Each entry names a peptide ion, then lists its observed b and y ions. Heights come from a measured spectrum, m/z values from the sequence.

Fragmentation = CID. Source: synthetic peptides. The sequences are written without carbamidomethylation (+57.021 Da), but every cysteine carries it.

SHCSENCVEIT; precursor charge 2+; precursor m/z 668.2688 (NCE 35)
225.098 = 0.01 <b2+>
233.150 = 0.04 <y2+>
301.105 = 0.01 <b5++>
358.127 = 0.01 <b6++>
362.192 = 0.02 <y3+>
385.129 = 0.01 <b3+>
438.142 = 0.01 <b7++>
461.261 = 0.01 <y4+>
472.161 = 0.01 <b4+>
487.676 = 0.02 <b8++>
552.198 = 0.33 <b9++>
601.203 = 0.08 <b5+>
608.740 = 1.00 <b10++>
621.291 = 0.01 <y5+>
715.246 = 0.02 <b6+>
735.334 = 0.02 <y6+>
864.377 = 0.01 <y7+>
875.277 = 0.03 <b7+>
951.409 = 0.01 <y8+>
974.345 = 0.13 <b8+>
1103.388 = 0.28 <b9+>
1111.439 = 0.01 <y9+>
1216.472 = 0.01 <b10+>

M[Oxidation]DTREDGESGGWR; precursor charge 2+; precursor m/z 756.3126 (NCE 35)
263.070 = 0.01 <b2+>
346.162 = 0.01 <y6++>
361.198 = 0.01 <y2+>
364.117 = 0.01 <b3+>
411.158 = 0.01 <b7++>
418.220 = 0.01 <y3+>
432.186 = 0.01 <y8++>
475.241 = 0.01 <y4+>
496.707 = 0.01 <y9++>
519.196 = 0.01 <b9++>
520.218 = 0.01 <b4+>
547.706 = 0.01 <b10++>
562.273 = 0.06 <y5+>
574.758 = 0.01 <y10++>
625.281 = 1.00 <y11++>
649.261 = 0.01 <b5+>
669.257 = 0.01 <b12++>
691.316 = 0.01 <y6+>
748.337 = 0.13 <y7+>
764.288 = 0.05 <b6+>
821.309 = 0.01 <b7+>
863.364 = 0.02 <y8+>
950.352 = 0.04 <b8+>
992.407 = 0.02 <y9+>
1037.384 = 0.01 <b9+>
1094.406 = 0.01 <b10+>
1148.508 = 0.01 <y10+>
1151.427 = 0.01 <b11+>
1249.556 = 0.01 <y11+>
1337.506 = 0.01 <b12+>
1364.583 = 0.01 <y12+>

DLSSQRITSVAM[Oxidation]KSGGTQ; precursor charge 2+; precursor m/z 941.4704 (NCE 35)
305.146 = 0.01 <y3+>
316.150 = 0.01 <b3+>
362.167 = 0.01 <y4+>
403.182 = 0.01 <b4+>
447.721 = 0.01 <y9++>
449.199 = 0.08 <y5+>
491.237 = 0.01 <y10++>
531.241 = 0.01 <b5+>
544.291 = 0.01 <b10++>
577.294 = 0.18 <y6+>
598.303 = 0.01 <y12++>
653.327 = 0.04 <b12++>
676.354 = 0.03 <y13++>
687.342 = 0.12 <b6+>
724.329 = 0.11 <y7+>
740.383 = 0.01 <y14++>
760.891 = 0.30 <b14++>
783.899 = 0.07 <y15++>
789.401 = 0.06 <b15++>
795.367 = 0.44 <y8+>
800.426 = 0.18 <b7+>
817.912 = 0.09 <b16++>
827.415 = 0.23 <y16++>
868.436 = 0.21 <b17++>
883.957 = 1.00 <y17++>
894.435 = 0.06 <y9+>
901.474 = 0.53 <b8+>
981.467 = 0.13 <y10+>
988.506 = 0.15 <b9+>
1082.515 = 0.10 <y11+>
1087.574 = 0.89 <b10+>
1158.611 = 0.42 <b11+>
1195.599 = 0.04 <y12+>
1305.647 = 0.33 <b12+>
1351.700 = 0.03 <y13+>
1433.742 = 0.19 <b13+>
1479.758 = 0.01 <y14+>
1520.774 = 0.03 <b14+>
1566.790 = 0.01 <y15+>
1577.795 = 0.01 <b15+>
1634.817 = 0.01 <b16+>
1653.823 = 0.01 <y16+>
1735.864 = 0.01 <b17+>

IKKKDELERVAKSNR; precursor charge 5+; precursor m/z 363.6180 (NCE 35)
166.797 = 0.01 <b4+++>
175.119 = 0.10 <y1+>
185.644 = 0.02 <b3++>
188.601 = 0.10 <y3++>
192.447 = 0.01 <y5+++>
205.139 = 0.01 <b5+++>
225.470 = 0.07 <y6+++>
242.186 = 0.14 <b2+>
249.692 = 0.32 <b4++>
252.648 = 0.03 <y4++>
277.503 = 0.29 <y7+++>
285.848 = 0.01 <b7+++>
288.167 = 0.04 <y5++>
289.162 = 0.15 <y2+>
307.205 = 0.26 <b5++>
320.518 = 0.09 <y8+++>
328.862 = 0.02 <b8+++>
337.701 = 0.21 <y6++>
358.212 = 0.14 <y9+++>
370.281 = 0.03 <b3+>
371.727 = 0.07 <b6++>
376.194 = 0.43 <y3+>
380.896 = 0.15 <b9+++>
401.226 = 0.74 <y10+++>
413.919 = 0.10 <b10+++>
415.751 = 0.38 <y7++>
428.269 = 0.16 <b7++>
437.598 = 0.20 <b11+++>
439.569 = 1.00 <y11+++>
480.273 = 0.85 <y8++>
480.296 = 0.85 <b12+++>
482.267 = 0.70 <y12+++>
492.790 = 0.07 <b8++>
498.376 = 0.03 <b4+>
504.289 = 0.12 <y4+>
524.965 = 0.70 <y13+++>
536.815 = 0.34 <y9++>
547.321 = 0.01 <b14+++>
570.840 = 0.01 <b9++>
575.326 = 0.03 <y5+>
601.336 = 0.20 <y10++>
613.403 = 0.01 <b5+>
620.375 = 0.02 <b10++>
655.893 = 0.05 <b11++>
658.849 = 0.17 <y11++>
674.394 = 0.01 <y6+>
719.941 = 0.01 <b12++>
722.897 = 0.07 <y12++>
742.446 = 0.01 <b6+>
855.530 = 0.01 <b7+>

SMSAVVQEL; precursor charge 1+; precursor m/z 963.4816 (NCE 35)
306.112 = 0.01 <b3+>
377.149 = 0.01 <b4+>
389.203 = 0.08 <y3+>
476.217 = 0.17 <b5+>
488.271 = 0.23 <y4+>
575.286 = 0.32 <b6+>
587.340 = 0.12 <y5+>
658.377 = 0.04 <y6+>
703.344 = 0.24 <b7+>
745.409 = 0.13 <y7+>
832.387 = 1.00 <b8+>
876.450 = 0.01 <y8+>

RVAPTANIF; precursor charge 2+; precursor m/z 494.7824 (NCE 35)
166.086 = 0.07 <y1+>
256.177 = 0.01 <b2+>
263.161 = 0.01 <b5++>
279.170 = 0.08 <y2+>
298.679 = 0.01 <b6++>
327.214 = 0.07 <b3+>
355.701 = 0.05 <b7++>
393.213 = 0.03 <y3+>
412.243 = 1.00 <b8++>
424.267 = 0.01 <b4+>
464.250 = 0.01 <y4+>
525.314 = 0.01 <b5+>
565.298 = 0.01 <y5+>
596.352 = 0.03 <b6+>
662.351 = 0.08 <y6+>
710.394 = 0.27 <b7+>
733.388 = 0.01 <y7+>
823.478 = 0.19 <b8+>

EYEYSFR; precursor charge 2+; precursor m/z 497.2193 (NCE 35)
175.119 = 0.07 <y1+>
286.645 = 0.01 <y4++>
293.113 = 0.06 <b2+>
322.187 = 0.28 <y2+>
351.166 = 0.07 <y5++>
409.219 = 1.00 <y3+>
422.156 = 0.02 <b3+>
432.698 = 0.01 <y6++>
572.283 = 0.54 <y4+>
585.219 = 0.01 <b4+>
672.251 = 0.01 <b5+>
701.325 = 0.13 <y5+>
819.320 = 0.01 <b6+>
864.389 = 0.01 <y6+>